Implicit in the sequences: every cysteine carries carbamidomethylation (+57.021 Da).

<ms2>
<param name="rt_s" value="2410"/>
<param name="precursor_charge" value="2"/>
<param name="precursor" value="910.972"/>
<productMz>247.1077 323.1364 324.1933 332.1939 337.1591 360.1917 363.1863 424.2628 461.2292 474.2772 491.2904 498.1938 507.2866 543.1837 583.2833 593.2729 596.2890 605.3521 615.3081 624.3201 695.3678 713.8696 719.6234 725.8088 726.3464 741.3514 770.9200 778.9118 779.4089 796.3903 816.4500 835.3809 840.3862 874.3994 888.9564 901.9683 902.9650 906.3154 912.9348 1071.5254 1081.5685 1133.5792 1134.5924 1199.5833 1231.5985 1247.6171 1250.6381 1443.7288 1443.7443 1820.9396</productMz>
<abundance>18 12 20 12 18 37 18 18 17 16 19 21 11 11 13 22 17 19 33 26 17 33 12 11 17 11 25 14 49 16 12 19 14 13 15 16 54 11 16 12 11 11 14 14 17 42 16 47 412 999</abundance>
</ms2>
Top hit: YTIPVNGGNATEIKDTK - highly likely
Formula: C79H129N21O28
Calculated mass: 1819.9316 Da
Matched intensity: 74%
Backbone bonds with an ion: 6 of 16
Taxon: Flavobacterium johnsoniae
Measured neutral mass: 1819.929 Da
Residues whose order the peaks leave open: Y1-T2, P4-V5, G7-I13, D15-K17
Explained peaks:
y3 +DTK 363.1863
y4 +K 491.2904
y11 1133.5792
y12 +N 1247.6171
y12^2 624.3201
y14 +PV 1443.7443
y15^2 +I 778.9118
y7-H2O 816.4500
y12-H2O^2 615.3081
y14-NH3^2 713.8696
b2-H2O 247.1077
b3-H2O 360.1917
b11-NH3 1071.5254
b12-H2O 1199.5833
prec-H2O^2 901.9683
prec 1820.9396
y11 iso1 1134.5924

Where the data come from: The sample derives from Flavobacterium johnsoniae. Sample conditions: medium: CYE medium. The protein sample was treated with trypsin for digestion. Instrument | timsTOF Pro.